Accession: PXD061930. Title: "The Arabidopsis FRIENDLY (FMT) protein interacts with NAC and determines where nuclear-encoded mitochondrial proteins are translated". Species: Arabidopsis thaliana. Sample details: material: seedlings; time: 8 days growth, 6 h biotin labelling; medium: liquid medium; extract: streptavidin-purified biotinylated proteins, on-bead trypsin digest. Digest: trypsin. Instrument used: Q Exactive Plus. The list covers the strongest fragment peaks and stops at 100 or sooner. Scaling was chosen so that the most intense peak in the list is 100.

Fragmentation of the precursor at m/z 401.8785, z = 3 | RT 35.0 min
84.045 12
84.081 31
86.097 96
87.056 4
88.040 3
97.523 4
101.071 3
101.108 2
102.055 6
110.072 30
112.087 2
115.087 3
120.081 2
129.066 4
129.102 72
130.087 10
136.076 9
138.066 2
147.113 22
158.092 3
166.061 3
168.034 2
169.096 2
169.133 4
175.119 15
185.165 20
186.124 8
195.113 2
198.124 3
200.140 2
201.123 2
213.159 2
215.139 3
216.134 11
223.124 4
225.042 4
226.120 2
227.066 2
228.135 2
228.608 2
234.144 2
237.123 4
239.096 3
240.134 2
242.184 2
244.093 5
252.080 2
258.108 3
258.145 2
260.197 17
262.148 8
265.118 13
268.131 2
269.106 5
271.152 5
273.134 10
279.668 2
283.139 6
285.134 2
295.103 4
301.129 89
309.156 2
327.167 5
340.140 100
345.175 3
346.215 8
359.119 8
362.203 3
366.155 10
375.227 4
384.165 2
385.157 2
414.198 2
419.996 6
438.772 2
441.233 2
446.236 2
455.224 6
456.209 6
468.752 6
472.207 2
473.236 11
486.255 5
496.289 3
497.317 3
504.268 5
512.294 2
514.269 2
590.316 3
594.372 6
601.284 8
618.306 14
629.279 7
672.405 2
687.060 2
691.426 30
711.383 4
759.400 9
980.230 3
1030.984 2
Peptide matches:
* SKEQINEDIK (99%)
PTMs: none | Chemical formula: C50H86N14O20 | Monoisotopic mass: 1202.6143 Da | Order not fixed by the main ion series: S1-K2
Annotated peaks: Imm-E-H2O 84.045 | Imm-K-NH3 84.081 | Imm-L/I 86.097 | Imm-N 87.056 | Imm-D 88.040 | Imm-Q 101.071 | Imm-K 101.108 | Imm-E 102.055 | y1-H2O 129.102 | y1-NH3 130.087 | y1 147.113 | b2-H2O 198.124 | b2 216.134 | b4-NH3++ 228.608 | b4++ 237.123 | y2-H2O 242.184 | y2 260.197 | b3-H2O 327.167 | b3 345.175 | NED internal 359.119 | y3 375.227 | b4-H2O 455.224 | b4-NH3 456.209 | INED internal 472.207 | b4 473.236 | y4-H2O 486.255 | y4 504.268 | y5-NH3 601.284 | y5 618.306